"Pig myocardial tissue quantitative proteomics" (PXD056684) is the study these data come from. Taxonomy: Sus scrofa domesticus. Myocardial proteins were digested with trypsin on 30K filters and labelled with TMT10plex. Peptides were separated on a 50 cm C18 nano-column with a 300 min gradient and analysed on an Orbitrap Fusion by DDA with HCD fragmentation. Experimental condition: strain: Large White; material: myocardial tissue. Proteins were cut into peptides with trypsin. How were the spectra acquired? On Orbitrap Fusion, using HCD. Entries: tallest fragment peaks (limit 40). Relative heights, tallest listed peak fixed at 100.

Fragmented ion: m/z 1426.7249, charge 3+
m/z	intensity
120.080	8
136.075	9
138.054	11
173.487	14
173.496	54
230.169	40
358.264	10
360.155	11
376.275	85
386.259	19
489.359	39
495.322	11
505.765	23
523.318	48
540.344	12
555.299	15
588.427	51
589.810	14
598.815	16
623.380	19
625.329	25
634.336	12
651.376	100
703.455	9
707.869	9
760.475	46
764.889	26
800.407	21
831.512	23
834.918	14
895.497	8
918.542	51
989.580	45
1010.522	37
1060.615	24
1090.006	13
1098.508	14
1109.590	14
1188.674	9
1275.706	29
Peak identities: b4 = 651.376, y1 = 376.275, y7 = 918.542, y3 = 588.427, b3 = 523.318, y5 = 760.475, y8 = 989.580, intact tag = 230.169, y2 = 489.359, b7 = 1010.522, y11 = 1275.706, b12++ = 764.889, b10-H2O++ = 625.329, y9 = 1060.615, b7++ = 505.765, y6 = 831.512, b13++ = 800.407, a4 = 623.380, b2 = 386.259, b9++ = 598.815, b8++ = 555.299, b19++ = 1098.508, b9-H2O++ = 589.810, b8 = 1109.590, b14-H2O++ = 834.918, b19-NH3++ = 1090.006, b10++ = 634.336, int. PFD = 360.155, a3 = 495.322, a2 = 358.264, y4 = 703.455, y10 = 1188.674, Imm-Y = 136.075, b11++ = 707.869, b6 = 895.497, Imm-F = 120.080
Match: (tmt)-GVHQPFDVSAFNASYSDSGLFGIYTISQAASAGDVIK(tmt)
Posterior probability: 99%
Other candidates: none found
Mods: a TMT 6/10/11-plex tag on the N-terminus and a TMT 6/10/11-plex tag on K37
Molecular formula: C188[13C]8H295N45[15N]2O60
Error: -3.7 ppm
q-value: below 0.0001
Precursor neutral mass: 4277.153 Da
Order taken from the database: G1-V2, P5-F6, S14-G19, L20-I26